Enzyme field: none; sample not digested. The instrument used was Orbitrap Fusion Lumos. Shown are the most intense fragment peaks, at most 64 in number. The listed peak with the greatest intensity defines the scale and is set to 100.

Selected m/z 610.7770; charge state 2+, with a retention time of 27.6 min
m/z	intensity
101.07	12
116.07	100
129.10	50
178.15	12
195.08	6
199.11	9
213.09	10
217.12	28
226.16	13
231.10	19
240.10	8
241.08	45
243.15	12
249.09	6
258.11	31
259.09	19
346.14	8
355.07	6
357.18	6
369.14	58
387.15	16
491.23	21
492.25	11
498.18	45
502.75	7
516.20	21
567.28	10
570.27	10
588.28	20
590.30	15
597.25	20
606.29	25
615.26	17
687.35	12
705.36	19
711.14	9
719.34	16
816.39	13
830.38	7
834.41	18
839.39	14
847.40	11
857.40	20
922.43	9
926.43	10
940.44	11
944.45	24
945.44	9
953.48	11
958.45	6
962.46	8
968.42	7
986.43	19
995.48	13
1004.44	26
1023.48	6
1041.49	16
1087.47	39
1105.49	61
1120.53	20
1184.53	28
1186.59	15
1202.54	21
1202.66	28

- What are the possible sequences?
  EEQEVNKM(ox)TP (99%)

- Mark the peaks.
  101.07 → Q immonium
116.07 → y1
199.11 → y2-H2O
217.12 → y2
231.10 → a2
240.10 → int. EQ-H2O
241.08 → b2-H2O
243.15 → int. NK
249.09 → int. M(ox)T
258.11 → int. EQ
259.09 → b2
346.14 → y3-H2O
357.18 → int. QEV
369.14 → b3-H2O
387.15 → b3
491.23 → int. NKM(ox)T
492.25 → y4
498.18 → b4-H2O
516.20 → b4
588.28 → y5-H2O
597.25 → b5-H2O
606.29 → y5
615.26 → b5
687.35 → y6-H2O
705.36 → y6
816.39 → y7-H2O
834.41 → y7
839.39 → b7-H2O
857.40 → b7
940.44 → b8-CH4SO
944.45 → y8-H2O
945.44 → y8-NH3
962.46 → y8
986.43 → b8-H2O
1004.44 → b8
1041.49 → b9-CH4SO
1087.47 → b9-H2O
1105.49 → b9